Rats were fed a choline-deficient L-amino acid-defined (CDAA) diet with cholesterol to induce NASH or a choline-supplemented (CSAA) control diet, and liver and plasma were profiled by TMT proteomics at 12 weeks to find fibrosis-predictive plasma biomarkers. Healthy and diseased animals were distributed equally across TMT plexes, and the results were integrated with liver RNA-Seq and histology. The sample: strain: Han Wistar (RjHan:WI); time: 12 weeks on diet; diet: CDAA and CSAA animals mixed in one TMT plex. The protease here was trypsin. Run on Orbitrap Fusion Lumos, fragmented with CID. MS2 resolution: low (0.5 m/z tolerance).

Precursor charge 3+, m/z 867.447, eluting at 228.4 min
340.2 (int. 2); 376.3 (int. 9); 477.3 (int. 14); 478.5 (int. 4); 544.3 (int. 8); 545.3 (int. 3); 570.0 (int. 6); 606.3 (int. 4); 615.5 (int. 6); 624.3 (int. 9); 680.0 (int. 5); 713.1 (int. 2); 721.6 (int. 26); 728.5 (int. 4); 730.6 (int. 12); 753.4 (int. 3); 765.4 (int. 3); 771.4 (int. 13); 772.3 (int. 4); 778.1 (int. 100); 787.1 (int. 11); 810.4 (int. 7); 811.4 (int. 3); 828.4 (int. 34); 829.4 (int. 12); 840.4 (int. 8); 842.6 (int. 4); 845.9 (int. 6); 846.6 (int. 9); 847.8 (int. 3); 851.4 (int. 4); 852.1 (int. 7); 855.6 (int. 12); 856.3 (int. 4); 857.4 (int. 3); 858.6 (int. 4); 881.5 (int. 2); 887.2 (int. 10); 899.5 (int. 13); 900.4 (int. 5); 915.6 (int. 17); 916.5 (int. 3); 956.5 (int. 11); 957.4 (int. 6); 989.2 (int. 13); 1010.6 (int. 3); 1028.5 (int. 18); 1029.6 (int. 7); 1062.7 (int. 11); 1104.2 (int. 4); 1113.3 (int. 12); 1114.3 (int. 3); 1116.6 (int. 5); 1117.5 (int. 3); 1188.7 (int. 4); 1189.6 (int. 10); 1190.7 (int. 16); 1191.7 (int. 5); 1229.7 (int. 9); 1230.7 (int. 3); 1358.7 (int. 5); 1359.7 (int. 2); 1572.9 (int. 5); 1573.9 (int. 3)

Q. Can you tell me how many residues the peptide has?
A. A total of 19 residues.

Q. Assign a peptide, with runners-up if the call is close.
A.
  (+229.16)-ANALEEVC(+57.02)IETIEAGFM(+15.99)TK(+229.16), 99%

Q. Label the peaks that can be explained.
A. 376.3: y1; 477.3: y2; 478.5: y2 M+1; 615.5: b9^2; 624.3: y3; 680.0: b10^2; 721.6: b11-H2O^2; 728.5: b5; 730.6: b11^2; 753.4: y4-H2O; 771.4: y4; 772.3: y4 M+1; 778.1: b12-H2O^2; 787.1: b12^2; 810.4: y5-H2O; 828.4: y5; 829.4: y5 M+1; 840.4: b6-NH3; 842.6: b13-H2O^2; 851.4: b13^2; 881.5: y6-H2O; 887.2: b14^2; 899.5: y6; 900.4: y6 M+1; 915.6: b15^2; 956.5: b7; 957.4: b7 M+1; 989.2: b16^2; 1010.6: y7-H2O; 1028.5: y7; 1029.6: y7 M+1; 1062.7: b17^2; 1104.2: b18-H2O^2; 1113.3: b18^2; 1116.6: b8; 1117.5: b8 M+1; 1229.7: b9; 1230.7: b9 M+1; 1358.7: b10; 1359.7: b10 M+1; 1572.9: b12; 1573.9: b12 M+1

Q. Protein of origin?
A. Isocitrate dehydrogenase [NADP] cytoplasmic (Idh1, P41562), residues 356 to 374; number of other genes with the same peptide: 1.

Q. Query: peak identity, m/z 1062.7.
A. The ion at m/z 1062.7 is b17^2, corresponding to the first 17 residues (ANALEEVCIETIEAGFM), charge 2+.

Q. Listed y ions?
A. y1, y2, y3, y4, y5, y6 and y7.

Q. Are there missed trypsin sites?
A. Zero.